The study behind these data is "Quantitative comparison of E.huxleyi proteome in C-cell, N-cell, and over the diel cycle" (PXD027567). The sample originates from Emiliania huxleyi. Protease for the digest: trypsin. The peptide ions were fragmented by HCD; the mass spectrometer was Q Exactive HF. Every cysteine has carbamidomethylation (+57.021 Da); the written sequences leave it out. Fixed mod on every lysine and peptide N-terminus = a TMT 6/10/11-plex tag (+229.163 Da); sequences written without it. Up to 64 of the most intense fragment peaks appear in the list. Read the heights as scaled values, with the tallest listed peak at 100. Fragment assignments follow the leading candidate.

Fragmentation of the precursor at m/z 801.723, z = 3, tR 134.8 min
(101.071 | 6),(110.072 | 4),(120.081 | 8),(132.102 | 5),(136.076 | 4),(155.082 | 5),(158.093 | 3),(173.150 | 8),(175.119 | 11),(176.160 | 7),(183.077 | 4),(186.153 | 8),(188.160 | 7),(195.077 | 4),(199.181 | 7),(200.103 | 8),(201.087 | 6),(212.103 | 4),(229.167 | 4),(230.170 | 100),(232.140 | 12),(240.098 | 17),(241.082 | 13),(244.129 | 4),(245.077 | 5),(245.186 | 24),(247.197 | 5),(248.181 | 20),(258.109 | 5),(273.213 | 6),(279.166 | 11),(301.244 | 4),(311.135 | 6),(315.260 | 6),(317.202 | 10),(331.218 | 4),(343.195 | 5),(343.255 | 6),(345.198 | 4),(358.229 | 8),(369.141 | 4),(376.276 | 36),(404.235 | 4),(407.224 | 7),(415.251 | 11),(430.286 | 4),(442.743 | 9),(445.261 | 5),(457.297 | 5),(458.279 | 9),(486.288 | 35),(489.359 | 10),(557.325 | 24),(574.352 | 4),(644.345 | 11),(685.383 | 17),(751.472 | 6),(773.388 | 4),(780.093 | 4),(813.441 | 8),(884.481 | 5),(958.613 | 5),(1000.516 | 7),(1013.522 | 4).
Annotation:
* 132.10 = y(1) +I
* 245.19 = y(2) +L
* 358.23 = b(1) +Q
* 415.25 = b(2) +G
* 486.29 = b(3) +A
* 557.33 = b(4) +A
* 685.38 = b(5) +Q
* 813.44 = b(6) +Q
* 884.48 = b(7) +A
* 1013.52 = b(8) +E
* 200.10 = int(GAA)
* 240.10 = int(EGA-H2O)
* 244.13 = int(SGV)
* 258.11 = int(EGA)
* 101.07 = Imm-Q
* 230.17 = intact tag
Assignment: QGAAQQAEEQEGADEGSSGVLI 0.90
PTMs: only the fixed ones | Chemical formula: C95[13C]4H160N27[15N]O41 | Intensity explained: 45% | Bond coverage: 10 of 21 | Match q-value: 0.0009 | Protein: Prefoldin subunit 2 (EMIHUDRAFT_355993, R1DQK3) | Protein positions: 117-138 | Precursor neutral mass: 2402.147 Da | Residues whose order the peaks leave open: E9-V20